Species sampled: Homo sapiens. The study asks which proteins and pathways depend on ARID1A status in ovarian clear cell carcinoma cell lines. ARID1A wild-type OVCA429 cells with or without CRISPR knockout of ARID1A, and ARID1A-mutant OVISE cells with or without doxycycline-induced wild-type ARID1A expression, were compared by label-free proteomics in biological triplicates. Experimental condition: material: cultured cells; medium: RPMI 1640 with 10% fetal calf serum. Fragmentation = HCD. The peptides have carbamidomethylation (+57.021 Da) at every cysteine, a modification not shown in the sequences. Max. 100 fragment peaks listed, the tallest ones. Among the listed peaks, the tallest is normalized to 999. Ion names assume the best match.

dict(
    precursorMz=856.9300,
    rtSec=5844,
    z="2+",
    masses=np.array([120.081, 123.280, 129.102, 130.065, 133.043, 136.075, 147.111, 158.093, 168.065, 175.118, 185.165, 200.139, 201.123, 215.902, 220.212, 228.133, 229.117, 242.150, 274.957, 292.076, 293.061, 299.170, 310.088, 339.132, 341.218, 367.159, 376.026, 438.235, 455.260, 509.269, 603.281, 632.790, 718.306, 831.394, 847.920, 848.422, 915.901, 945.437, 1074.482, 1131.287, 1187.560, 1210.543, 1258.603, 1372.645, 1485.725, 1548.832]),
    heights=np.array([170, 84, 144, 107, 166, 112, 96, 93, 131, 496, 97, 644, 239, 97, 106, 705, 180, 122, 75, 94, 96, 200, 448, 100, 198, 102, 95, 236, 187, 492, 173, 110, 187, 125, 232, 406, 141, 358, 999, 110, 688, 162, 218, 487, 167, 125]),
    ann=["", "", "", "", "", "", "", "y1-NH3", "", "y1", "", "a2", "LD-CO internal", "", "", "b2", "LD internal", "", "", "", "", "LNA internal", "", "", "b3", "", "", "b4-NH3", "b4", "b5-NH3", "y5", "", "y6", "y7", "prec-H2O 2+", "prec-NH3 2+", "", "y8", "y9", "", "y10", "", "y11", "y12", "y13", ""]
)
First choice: QVLNAIENLDDNAQR
Chance of being right: 0.99
Could also be: none close
Modifications: none
Chemical formula: C70H117N23O27
Calculated mass: 1711.8489 Da
Precursor error: -2.0 ppm
Matched intensity: 71%
Source protein: Torsin-4A (TOR4A, Q9NXH8)
Protein positions: 133-147
Measured neutral mass: 1711.845 Da